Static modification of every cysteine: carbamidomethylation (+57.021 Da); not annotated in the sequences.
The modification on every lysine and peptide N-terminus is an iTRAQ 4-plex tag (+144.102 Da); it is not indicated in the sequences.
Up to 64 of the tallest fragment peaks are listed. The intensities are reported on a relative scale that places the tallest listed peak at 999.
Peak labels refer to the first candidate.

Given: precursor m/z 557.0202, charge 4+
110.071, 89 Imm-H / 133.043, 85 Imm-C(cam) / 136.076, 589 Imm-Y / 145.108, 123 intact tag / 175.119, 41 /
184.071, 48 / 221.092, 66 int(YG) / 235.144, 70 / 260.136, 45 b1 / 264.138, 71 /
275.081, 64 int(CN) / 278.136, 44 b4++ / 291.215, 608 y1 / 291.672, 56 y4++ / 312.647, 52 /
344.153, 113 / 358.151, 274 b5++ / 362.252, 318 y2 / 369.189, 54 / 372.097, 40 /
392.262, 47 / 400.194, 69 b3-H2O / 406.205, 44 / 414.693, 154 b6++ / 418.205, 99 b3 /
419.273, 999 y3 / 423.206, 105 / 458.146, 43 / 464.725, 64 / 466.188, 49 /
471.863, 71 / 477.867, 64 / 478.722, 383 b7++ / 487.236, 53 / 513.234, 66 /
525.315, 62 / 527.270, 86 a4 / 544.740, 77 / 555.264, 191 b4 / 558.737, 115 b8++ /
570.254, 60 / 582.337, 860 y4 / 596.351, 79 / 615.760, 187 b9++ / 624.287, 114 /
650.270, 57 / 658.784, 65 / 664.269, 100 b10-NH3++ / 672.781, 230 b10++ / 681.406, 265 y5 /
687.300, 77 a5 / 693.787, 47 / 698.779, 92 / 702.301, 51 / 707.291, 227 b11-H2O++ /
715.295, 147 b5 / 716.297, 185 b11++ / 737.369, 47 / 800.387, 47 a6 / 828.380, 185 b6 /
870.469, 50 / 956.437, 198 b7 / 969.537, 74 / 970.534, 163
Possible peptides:
#1 DGTHCLQCNNSLVYGAK - 0.99
Modifications: only the fixed ones
Calculated monoisotopic mass: 2224.0609 Da
Precursor error: -4.1 ppm
Intensity explained: 77%
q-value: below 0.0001
Source protein: Zona pellucida-binding protein 1 (Zpbp, Q62522)
Taxon: Mus musculus

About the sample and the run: The sample material stems from Mus musculus. The sample: material: sperm; itraq mix: Cmtm4 knockout and wild type. Digestion: trypsin. Which instrument? Q Exactive.